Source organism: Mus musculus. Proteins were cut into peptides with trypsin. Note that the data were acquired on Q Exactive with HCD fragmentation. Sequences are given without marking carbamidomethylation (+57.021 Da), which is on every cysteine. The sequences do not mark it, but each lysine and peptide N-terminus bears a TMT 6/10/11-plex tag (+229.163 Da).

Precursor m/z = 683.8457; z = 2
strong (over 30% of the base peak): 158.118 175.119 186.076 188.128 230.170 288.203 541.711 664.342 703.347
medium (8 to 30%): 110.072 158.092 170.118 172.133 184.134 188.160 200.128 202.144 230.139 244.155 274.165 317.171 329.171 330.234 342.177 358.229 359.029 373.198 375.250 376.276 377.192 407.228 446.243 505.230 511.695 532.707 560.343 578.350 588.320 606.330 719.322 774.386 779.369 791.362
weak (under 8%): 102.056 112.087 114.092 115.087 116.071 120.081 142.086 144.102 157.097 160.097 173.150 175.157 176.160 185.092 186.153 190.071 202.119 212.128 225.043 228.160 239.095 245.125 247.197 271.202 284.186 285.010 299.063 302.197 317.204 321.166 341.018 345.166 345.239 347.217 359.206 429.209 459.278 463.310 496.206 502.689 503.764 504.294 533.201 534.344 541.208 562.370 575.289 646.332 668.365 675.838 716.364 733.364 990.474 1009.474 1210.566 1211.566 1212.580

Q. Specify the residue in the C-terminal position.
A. R = arginine.

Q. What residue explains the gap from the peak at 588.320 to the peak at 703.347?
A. The match is asparagine (N) with deamidation: gap 115.027, residue mass 115.027.

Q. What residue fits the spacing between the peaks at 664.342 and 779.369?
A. For a gap of 115.027, the match is asparagine (N) with deamidation, with residue mass 115.027.

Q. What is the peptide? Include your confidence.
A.
* QTEN(deam)AFSPSR, near certain, 99%

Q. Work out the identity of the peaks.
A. Imm-E = 102.06, Imm-R-NH3 = 112.09, Imm-F = 120.08, y1-NH3 = 158.09, y1 = 175.12, intact tag = 230.17, y2-NH3 = 245.13, a1 = 330.23, y3-NH3 = 342.18, b1 = 358.23, y3 = 359.21, y4-NH3 = 429.21, b2 = 459.28, y9++ = 505.23, y5-H2O = 575.29, b3 = 588.32, y6-H2O = 646.33, y6 = 664.34, b4 = 703.35, b5 = 774.39, y7 = 779.37, b7-H2O = 990.47

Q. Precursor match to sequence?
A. Against the calculated m/z of 683.8437, the error is +3.0 ppm.

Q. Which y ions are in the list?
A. y1, y3, y6, y7 and y9.